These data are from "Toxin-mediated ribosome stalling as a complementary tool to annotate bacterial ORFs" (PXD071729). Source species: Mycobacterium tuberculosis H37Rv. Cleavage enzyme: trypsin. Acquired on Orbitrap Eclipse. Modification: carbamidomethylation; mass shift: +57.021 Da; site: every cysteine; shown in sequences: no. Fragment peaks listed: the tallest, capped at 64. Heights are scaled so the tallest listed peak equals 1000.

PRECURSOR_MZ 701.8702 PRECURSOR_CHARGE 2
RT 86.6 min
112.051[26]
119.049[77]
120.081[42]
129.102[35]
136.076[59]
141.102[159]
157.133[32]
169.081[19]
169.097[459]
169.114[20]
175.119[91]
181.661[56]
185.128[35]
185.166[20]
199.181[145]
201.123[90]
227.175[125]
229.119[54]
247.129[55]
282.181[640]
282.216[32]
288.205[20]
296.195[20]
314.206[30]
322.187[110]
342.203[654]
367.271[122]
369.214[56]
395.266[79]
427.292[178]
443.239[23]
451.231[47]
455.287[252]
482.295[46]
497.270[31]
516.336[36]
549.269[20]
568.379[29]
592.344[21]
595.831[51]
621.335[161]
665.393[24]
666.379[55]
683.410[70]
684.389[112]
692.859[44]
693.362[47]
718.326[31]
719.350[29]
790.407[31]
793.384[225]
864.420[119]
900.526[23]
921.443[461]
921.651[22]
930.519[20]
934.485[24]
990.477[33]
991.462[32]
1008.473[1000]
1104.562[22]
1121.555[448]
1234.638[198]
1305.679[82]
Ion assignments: 175.119 -> y1 +R, 322.187 -> y2 +F, 451.231 -> y3 +E, 621.335 -> y5 +AV, 793.384 -> y7 +GD, 864.420 -> y8 +A, 921.443 -> y9 +G, 1008.473 -> y10 +S, 1121.555 -> y11 +L, 1234.638 -> y12 +L, 1305.679 -> y13 +A, 169.097 -> b2 +PA, 282.181 -> b3 +L, 395.266 -> b4 +L, 482.295 -> b5 +S, 592.344 -> b7-H2O, 141.102 -> a2, 367.271 -> a4, 692.859 -> precursor-H2O++, 693.362 -> precursor-NH3++, 157.133 -> int. AL-CO, 185.128 -> int. AL, 199.181 -> int. LL-CO, 201.123 -> int. LS, 227.175 -> int. LL, 229.119 -> int. VE, 296.195 -> int. LLS-H2O, 314.206 -> int. LLS, 120.081 -> immonium F
Best match: PALLSGAGDAVEFR (99%)
Modified residues: none | Calculated mass: 1401.7252 Da | Protein match: Peptide synthetase MbtE (Peptide synthase) (mbtE, I6Y0L1) | Location: 1236-1249 | Organism: Mycobacterium tuberculosis | Measured neutral mass: 1401.726 Da | Order not shown by the fragments: G8-D9, A10-V11